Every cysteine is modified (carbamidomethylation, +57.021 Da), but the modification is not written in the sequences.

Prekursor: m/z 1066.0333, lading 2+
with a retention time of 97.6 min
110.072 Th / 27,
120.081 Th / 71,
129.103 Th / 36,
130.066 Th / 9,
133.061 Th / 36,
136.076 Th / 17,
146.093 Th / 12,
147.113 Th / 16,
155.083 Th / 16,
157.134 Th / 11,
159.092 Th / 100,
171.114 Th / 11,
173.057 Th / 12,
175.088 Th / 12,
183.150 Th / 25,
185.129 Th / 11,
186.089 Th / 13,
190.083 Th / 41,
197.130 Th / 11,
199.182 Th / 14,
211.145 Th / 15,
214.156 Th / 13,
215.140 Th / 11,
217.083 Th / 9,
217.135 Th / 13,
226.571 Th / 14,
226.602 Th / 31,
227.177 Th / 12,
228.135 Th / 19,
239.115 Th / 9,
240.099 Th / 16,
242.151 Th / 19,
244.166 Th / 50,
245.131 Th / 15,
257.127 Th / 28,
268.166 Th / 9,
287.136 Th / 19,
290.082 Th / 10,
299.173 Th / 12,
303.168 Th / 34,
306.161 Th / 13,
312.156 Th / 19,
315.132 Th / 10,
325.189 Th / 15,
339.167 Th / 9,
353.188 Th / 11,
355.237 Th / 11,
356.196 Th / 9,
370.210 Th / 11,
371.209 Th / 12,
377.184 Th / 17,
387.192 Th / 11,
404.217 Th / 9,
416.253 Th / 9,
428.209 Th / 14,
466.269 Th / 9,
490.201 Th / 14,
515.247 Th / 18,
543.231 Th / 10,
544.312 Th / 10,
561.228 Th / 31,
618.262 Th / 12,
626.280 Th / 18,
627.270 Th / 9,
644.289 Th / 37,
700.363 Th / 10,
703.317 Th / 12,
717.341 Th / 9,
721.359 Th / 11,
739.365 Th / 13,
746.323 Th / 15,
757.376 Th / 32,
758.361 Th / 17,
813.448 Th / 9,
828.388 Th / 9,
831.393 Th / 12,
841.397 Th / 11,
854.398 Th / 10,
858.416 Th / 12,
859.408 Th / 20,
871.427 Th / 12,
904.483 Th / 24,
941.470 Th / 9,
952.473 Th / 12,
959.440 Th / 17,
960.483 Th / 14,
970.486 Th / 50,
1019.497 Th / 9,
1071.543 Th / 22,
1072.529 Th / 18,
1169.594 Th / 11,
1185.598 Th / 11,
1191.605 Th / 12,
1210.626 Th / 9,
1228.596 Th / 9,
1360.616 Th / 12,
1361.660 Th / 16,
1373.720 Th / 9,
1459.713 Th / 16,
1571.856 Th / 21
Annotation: {"133.06": "y(1)+ +N", "190.08": "y(2)+ +G", "303.17": "y(3)+ +L", "416.25": "y(4)+ +L", "544.31": "y(5)+ +Q", "217.08": "b(2)+ +DT", "387.19": "b(4)+ +LG", "515.25": "b(5)+ +Q", "644.29": "b(6)+ +E", "757.38": "b(7)+ +I", "871.43": "b(8)+ +N", "970.49": "b(9)+ +V", "1071.54": "b(10)+ +T", "1360.62": "b(12)+ +CE", "173.06": "y(2)-NH3+", "312.16": "b(3)-H2O+", "626.28": "b(6)-H2O+", "627.27": "b(6)-NH3+", "739.37": "b(7)-H2O+", "854.40": "b(8)-NH3+", "952.47": "b(9)-H2O+", "299.17": "int(LGQ)", "315.13": "int(GQE)", "355.24": "int(QLL)", "356.20": "int(VQQ)", "370.21": "int(QQL)", "490.20": "int(VTCE)"}
Peptide candidates:
1. DTLGQEINVTCEVQQLLGN (99%)
Mods: only the fixed ones
Error: +12.1 ppm
Share of listed intensity explained: 29%
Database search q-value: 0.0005
Protein match: ATP synthase subunit beta, chloroplastic (atpB, P19366)
Protein's organism: Arabidopsis thaliana
Neutral mass: 2130.052 Da
Stretches of unproven order: D1-T2, L3-G4, C11-E12, V13-Q14

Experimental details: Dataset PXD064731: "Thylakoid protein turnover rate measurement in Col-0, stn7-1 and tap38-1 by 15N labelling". Sample species: Arabidopsis thaliana. Recorded for this sample: strain: Col-0; genotype: wild type; treatment: 15N metabolic labelling. Protease: trypsin. Tandem mass spectra were obtained on Orbitrap Exploris 240 by means of HCD fragmentation.